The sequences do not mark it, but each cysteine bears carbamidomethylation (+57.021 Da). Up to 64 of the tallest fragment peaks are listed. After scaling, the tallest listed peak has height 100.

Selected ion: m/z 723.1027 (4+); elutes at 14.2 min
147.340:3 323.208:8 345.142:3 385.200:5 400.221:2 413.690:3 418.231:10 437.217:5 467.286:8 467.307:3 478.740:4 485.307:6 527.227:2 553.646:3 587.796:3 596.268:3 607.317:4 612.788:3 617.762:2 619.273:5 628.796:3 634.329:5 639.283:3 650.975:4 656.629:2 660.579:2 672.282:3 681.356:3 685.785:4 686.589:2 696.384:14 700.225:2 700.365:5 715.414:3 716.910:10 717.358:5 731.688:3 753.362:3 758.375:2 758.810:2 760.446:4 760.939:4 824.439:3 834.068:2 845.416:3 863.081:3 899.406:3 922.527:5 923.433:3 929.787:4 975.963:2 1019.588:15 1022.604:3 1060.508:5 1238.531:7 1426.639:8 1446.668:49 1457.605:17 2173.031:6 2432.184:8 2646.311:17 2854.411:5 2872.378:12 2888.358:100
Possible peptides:
  NETLNKEEDCHSPTSKPPKPDQPLK (strong, 90%)
Elemental formula: C122H197N35O44S | Monoisotopic mass: 2888.3974 Da | Error: -5.4 ppm | Bond coverage: 9 of 24 | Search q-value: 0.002 | Specificity: one end was not made by the enzyme | Stretches of unproven order: N1-E2, N5-K6, E7-H11, P13-K16, P18-D21, Q22-K25
Fragment matches:
mz,ion
1457.605,b12
2646.311,y23
1019.588,y9
716.910,y13^2+
2432.184,y21
323.208,internal-KPP
2173.031,y19-NH3
485.307,y4
922.527,y8
700.365,b6
685.785,b11^2+
345.142,b3
656.629,b17^3+

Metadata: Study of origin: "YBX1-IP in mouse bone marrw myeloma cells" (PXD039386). Species of origin: Mus musculus. Experimental condition: material: bone marrow myeloma cells; treatment: immunoprecipitation with anti-YBX1 antibody; extract: YBX1 immunoprecipitate, in-gel trypsin digest. The peptides result from digestion with trypsin. Run on Q Exactive HF, fragmented with CID.